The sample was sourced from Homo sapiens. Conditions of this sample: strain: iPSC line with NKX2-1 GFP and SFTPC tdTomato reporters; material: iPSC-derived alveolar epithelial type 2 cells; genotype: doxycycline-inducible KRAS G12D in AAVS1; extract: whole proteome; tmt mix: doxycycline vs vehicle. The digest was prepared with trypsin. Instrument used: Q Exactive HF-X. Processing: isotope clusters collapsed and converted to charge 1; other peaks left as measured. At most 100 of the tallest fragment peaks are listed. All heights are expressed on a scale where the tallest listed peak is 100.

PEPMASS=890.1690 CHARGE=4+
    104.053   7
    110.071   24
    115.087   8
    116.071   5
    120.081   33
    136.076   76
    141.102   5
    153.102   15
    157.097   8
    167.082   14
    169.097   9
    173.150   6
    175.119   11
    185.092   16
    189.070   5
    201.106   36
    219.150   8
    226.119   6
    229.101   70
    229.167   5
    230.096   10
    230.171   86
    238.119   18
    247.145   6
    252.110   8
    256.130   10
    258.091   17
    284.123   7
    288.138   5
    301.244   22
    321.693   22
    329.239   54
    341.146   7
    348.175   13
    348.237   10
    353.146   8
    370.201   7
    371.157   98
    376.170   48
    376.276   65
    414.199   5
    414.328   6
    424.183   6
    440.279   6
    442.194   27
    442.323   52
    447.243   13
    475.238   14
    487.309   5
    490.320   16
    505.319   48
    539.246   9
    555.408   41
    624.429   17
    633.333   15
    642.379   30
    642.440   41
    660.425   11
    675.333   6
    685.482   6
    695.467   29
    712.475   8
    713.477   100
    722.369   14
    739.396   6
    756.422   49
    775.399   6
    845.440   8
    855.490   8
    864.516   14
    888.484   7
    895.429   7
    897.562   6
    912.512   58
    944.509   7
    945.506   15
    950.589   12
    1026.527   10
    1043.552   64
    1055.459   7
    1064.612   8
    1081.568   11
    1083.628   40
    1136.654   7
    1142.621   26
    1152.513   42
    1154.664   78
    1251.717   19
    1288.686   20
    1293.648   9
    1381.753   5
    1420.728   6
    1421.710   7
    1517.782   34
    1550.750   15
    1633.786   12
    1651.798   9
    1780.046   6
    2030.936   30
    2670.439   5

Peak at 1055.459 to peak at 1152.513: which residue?
gap=97.054; residue=proline (P); residue mass=97.053

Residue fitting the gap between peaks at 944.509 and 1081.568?
A residue mass of 137.059, that of histidine (H), matches the observed gap of 137.059.

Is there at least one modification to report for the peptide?
Yes, the peptide bears a TMT 6/10/11-plex tag on the N-terminus and carbamidomethylation on C21.

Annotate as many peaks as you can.
175.119 y1; 633.333 y6; 895.429 y8; 1055.459 y9; 1152.513 y10; 675.333 b4; 845.440 b6; 944.509 b7; 1081.568 b8; 1293.648 b10; 1421.710 b11; 1550.750 b12; 1651.798 b13; 2030.936 b16; 1633.786 b13-H2O; 104.053 immonium M; 110.071 immonium H; 120.081 immonium F; 136.076 immonium Y; 230.171 cleaved tag

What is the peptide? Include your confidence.
[+229.1629]-GMQELGVHPDQETYTDYVIPC[+57.0215]FDSVNSAR
Conf.: high, 99%

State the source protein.
Leucine-rich PPR motif-containing protein, mitochondrial (LRPPRC, P42704), residues 464 to 492.